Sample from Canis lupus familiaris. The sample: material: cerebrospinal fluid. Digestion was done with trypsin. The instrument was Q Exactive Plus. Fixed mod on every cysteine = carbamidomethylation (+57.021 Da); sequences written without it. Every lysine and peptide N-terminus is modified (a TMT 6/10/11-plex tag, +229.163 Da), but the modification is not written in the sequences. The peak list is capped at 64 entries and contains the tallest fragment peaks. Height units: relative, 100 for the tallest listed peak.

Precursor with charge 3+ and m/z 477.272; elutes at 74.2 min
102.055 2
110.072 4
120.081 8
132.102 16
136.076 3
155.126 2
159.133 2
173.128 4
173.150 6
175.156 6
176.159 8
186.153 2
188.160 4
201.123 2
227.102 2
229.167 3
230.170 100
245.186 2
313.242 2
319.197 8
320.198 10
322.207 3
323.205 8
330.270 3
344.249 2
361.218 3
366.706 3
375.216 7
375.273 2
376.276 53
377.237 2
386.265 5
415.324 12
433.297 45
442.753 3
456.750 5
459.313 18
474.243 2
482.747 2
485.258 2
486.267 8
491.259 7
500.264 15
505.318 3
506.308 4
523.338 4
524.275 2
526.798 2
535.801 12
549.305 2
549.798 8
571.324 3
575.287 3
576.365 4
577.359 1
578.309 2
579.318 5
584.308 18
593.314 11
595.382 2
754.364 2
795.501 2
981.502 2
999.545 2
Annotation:
102.055 → imm. E
110.072 → imm. H
132.102 → y(1)
136.076 → imm. Y
230.170 → whole tag
245.186 → y(2)
366.706 → b(4)-NH3++
375.216 → b(4)++
456.750 → b(5)++
491.259 → b(6)-H2O++
500.264 → b(6)++
505.318 → b(2)-H2O
506.308 → b(2)-NH3
549.798 → b(7)++
584.308 → b(8)-H2O++
593.314 → b(8)++
981.502 → b(6)-H2O
Best match: RHPEYSVSLL - 99%
Calculated monoisotopic mass: 1428.7928 Da | Matched intensity: 42% | Cleavages seen: 6 of 9 | Protein's organism: Canis lupus | Precursor neutral mass: 1428.794 Da